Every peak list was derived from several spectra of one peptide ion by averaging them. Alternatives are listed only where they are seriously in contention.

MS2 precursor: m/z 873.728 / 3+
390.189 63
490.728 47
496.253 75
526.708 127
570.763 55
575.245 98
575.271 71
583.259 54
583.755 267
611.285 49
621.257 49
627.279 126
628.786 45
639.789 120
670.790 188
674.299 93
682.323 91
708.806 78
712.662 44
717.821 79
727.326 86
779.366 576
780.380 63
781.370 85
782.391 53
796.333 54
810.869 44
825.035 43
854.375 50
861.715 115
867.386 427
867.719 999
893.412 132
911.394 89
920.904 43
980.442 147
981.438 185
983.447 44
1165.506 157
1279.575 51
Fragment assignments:
mz,ion
496.253,y4
611.285,y5 +D
682.323,y6 +A
779.366,y7 +P
390.189,y7^2
893.412,y8 +N
980.442,y9 +S
490.728,y9^2
627.279,y11^2 +SW
670.790,y12^2 +S
621.257,b5
583.755,b10^2
1279.575,b11 +I
727.326,b13^2 +SS
920.904,b16^2 +WSN
575.245,b10-NH3^2
1165.506,b21-H2O^2
867.719,parent-H2O^3
780.380,y7+i
Proposed peptides: {"EPQEHETSN[+0.9840]LISSWSNPADSHPR": "95%"}
Formula: C110H163N33O42 | Theoretical neutral mass: 2618.1633 Da | Share of listed intensity explained: 63% | Backbone bonds with an ion: 11 of 22

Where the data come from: Species of origin: Zea mays. Precursor fragmentation: CID.